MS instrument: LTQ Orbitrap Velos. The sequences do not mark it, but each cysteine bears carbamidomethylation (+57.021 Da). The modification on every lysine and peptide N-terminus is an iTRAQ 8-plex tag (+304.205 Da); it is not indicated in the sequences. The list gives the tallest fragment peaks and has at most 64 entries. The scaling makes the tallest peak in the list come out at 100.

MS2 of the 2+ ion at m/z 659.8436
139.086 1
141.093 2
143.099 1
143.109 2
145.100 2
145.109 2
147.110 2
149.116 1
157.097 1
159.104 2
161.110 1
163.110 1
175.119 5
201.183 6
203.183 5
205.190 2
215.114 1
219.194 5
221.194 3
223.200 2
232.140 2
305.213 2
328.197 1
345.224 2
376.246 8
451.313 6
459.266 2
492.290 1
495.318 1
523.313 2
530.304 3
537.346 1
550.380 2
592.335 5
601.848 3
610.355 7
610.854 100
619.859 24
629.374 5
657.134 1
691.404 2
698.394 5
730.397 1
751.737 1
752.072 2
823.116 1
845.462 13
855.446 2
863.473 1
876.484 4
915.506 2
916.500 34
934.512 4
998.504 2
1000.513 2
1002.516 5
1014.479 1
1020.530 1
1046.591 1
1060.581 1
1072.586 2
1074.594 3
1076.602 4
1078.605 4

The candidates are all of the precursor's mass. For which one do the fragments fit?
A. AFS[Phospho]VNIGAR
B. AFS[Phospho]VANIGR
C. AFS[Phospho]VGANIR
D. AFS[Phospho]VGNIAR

Best fit: B
In terms of matched b and y ions, the counts are 5 for A, 8 for B, 5 for C and 5 for D.

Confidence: 99%
Fragment matches:
precursor-98(2+) 610.854
y8-98 845.462
b1 376.246
y7-98 698.394
y6 629.374
y1 175.119
b3-98 592.335
b6-98 876.484
y5 530.304
b4-98 691.404
b2 523.313
y4 459.266
y3 345.224
y2 232.140
whole tag 305.213
a2 495.318
y2-17 215.114
b8-98 1046.591
y3-17 328.197